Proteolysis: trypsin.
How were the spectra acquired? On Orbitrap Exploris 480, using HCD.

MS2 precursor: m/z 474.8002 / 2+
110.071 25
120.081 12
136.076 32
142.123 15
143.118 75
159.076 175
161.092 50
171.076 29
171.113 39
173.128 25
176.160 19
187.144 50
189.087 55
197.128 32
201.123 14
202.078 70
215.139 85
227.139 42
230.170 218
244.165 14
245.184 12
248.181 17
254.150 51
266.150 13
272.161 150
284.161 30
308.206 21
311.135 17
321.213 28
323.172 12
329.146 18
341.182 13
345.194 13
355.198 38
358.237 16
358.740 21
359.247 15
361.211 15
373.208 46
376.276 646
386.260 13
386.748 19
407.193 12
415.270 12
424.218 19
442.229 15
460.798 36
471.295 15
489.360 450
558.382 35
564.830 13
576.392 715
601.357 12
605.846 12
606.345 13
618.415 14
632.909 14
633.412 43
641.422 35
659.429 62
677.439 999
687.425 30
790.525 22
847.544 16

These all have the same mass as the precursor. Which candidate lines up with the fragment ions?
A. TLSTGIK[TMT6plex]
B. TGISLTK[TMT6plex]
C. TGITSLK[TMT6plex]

Candidate C: TGITSLK[TMT6plex]. The number of matched b and y ions is 4 for A, 6 for B and 9 for C.

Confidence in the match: confident
Fragment assignments: 143.118 is internal GI-CO; 159.076 is b2+; 161.092 is internal TS-CO; 171.076 is internal TS-H2O; 171.113 is internal GI; 173.128 is internal SL-CO; 187.144 is internal IT-CO; 189.087 is internal TS; 197.128 is internal IT-H2O; 201.123 is internal SL; 215.139 is internal IT; 230.170 is cleaved tag; 244.165 is a3+; 254.150 is b3-H2O+; 272.161 is b3+; 355.198 is b4-H2O+; 359.247 is y1-NH3+; 373.208 is b4+; 376.276 is y1+; 415.270 is y6-H2O++; 442.229 is b5-H2O+; 489.360 is y2+; 558.382 is y3-H2O+; 576.392 is y3+; 659.429 is y4-H2O+; 677.439 is y4+; 790.525 is y5+; 847.544 is y6+